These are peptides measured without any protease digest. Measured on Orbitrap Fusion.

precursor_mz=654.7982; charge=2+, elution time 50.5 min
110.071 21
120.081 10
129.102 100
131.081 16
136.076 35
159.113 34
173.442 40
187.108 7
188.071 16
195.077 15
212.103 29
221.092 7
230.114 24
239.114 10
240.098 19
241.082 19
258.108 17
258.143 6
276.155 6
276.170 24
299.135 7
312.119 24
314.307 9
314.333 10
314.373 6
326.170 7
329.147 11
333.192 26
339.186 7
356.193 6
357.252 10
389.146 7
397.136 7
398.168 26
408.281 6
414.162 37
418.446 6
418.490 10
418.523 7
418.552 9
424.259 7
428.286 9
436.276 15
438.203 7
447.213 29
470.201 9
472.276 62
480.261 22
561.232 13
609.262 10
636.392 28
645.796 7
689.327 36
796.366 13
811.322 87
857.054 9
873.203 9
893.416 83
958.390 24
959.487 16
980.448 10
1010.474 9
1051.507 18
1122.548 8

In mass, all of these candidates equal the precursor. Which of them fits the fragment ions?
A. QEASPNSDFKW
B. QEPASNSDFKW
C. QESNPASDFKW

A, that is, QEASPNSDFKW. Matched b and y ions: 8 for A, 4 for B and 3 for C.

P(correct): 99%
Assignments: 120.081 is imm(F), 230.114 is a(2), 240.098 is b(2)-H2O, 241.082 is b(2)-NH3, 258.108 is b(2), 299.135 is int(SPN), 312.119 is b(3)-NH3, 329.147 is b(3), 333.192 is y(2), 398.168 is b(4)-H2O, 414.162 is int(PNSD), 438.203 is y(7)-H2O²⁺, 447.213 is y(7)²⁺, 480.261 is y(3), 561.232 is int(PNSDF), 609.262 is b(6)-H2O, 645.796 is prec-H2O²⁺, 689.327 is int(PNSDFK), 796.366 is y(6), 811.322 is b(8)-H2O, 893.416 is y(7), 958.390 is b(9)-H2O, 980.448 is y(8)